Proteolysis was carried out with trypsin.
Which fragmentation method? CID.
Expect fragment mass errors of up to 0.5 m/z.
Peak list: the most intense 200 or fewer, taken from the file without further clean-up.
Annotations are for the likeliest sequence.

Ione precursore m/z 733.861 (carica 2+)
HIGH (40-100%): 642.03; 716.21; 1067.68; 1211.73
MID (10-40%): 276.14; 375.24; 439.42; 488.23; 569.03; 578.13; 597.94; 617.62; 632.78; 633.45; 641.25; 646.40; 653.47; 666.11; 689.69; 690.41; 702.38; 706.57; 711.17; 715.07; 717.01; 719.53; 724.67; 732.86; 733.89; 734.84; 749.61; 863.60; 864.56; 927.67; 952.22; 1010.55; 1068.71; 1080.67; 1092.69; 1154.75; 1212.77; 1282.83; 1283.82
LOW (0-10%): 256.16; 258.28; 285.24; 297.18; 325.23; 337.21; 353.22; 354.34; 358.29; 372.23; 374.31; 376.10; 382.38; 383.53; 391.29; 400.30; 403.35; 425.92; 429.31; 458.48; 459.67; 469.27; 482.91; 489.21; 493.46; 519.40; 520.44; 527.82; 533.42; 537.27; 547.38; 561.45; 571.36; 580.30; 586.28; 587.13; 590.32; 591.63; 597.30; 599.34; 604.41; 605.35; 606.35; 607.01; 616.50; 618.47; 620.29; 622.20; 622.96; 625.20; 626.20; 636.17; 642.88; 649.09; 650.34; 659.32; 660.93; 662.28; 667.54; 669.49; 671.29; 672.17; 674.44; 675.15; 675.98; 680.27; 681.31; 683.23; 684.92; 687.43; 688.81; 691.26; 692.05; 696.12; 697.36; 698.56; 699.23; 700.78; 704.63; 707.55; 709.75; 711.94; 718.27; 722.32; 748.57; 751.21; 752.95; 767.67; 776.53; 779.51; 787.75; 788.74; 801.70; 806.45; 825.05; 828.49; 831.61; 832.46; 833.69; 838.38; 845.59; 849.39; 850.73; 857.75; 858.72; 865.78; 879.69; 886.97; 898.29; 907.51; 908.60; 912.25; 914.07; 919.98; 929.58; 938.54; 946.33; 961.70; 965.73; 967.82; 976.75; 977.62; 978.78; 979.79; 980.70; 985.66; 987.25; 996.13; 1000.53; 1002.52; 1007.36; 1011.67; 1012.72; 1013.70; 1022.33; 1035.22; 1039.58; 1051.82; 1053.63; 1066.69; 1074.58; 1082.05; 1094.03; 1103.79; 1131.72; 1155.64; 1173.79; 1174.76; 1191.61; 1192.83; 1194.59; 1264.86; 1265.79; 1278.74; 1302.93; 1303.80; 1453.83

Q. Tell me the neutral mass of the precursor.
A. It comes to 1465.707 Da, via (m/z − 1.00728) × 2.

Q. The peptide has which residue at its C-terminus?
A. K = lysine.

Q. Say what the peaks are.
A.
* 375.24 = y3
* 617.62 = y5
* 748.57 = y6
* 863.60 = y7
* 1010.55 = y8
* 1067.68 = y9
* 1154.75 = y10
* 578.13 = y10^2+
* 1211.73 = y11
* 606.35 = y11^2+
* 1282.83 = y12
* 642.03 = y12^2+
* 698.56 = y13^2+
* 400.30 = b5
* 604.41 = b7
* 719.53 = b8
* 1092.69 = b11
* 258.28 = y2-H2O
* 845.59 = y7-H2O
* 382.38 = b5-H2O
* 439.42 = b6-H2O
* 1074.58 = b11-H2O
* 724.67 = parent-H2O^2+
* 376.10 = y3 isotope
* 618.47 = y5 isotope
* 864.56 = y7 isotope
* 1011.67 = y8 isotope
* 1068.71 = y9 isotope
* 1155.64 = y10 isotope
* 1212.77 = y11 isotope
* 1283.82 = y12 isotope

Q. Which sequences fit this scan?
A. ALAGSGFDMEIVEK (secure)